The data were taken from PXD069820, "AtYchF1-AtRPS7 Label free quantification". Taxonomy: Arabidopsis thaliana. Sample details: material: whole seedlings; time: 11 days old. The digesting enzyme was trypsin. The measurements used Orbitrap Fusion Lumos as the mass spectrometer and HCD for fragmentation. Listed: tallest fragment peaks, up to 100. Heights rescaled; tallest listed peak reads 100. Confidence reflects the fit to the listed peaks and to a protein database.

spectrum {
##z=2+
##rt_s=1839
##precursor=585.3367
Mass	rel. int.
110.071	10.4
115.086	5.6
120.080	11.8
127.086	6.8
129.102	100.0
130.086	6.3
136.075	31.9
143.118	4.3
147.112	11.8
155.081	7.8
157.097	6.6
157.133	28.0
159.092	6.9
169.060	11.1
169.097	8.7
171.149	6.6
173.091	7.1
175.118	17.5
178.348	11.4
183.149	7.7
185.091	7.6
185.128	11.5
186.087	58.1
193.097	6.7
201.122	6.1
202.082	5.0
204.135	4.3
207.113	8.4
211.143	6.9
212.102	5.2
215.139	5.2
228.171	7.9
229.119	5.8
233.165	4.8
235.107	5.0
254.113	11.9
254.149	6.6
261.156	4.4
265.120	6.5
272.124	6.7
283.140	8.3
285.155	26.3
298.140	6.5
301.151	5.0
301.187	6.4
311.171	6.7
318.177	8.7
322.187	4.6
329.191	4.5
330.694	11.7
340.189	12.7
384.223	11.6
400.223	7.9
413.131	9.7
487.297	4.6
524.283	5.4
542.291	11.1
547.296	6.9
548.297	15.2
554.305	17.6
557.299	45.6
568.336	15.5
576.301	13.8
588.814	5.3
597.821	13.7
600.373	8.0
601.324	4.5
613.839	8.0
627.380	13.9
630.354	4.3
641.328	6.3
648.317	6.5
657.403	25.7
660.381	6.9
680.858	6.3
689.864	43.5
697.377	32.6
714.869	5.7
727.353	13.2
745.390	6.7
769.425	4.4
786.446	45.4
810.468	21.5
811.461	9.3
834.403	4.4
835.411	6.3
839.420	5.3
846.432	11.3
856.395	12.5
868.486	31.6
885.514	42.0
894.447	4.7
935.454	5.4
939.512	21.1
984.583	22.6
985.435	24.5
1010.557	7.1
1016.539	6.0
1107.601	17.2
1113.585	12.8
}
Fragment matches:
175.118: y1 +R
487.297: y4 +NVV
657.403: y6 +GL
786.446: y7 +E
885.514: y8 +V
984.583: y9 +V
186.087: b2 +GQ
285.155: b3 +V
384.223: b4 +V
769.425: y7-NH3
868.486: y8-NH3
169.060: b2-NH3
Peptide call: GQVVEGLNVVR (confident, 99%)
Modifications: none
Monoisotopic mass: 1168.6564 Da
Explained intensity: 23%
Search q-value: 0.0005
Protein: Peptidyl-prolyl cis-trans isomerase CYP19-1 (CYP19-1, Q38900)
Location: 138-148
Precursor neutral mass: 1168.659 Da
Peptide ends: one end was not made by the enzyme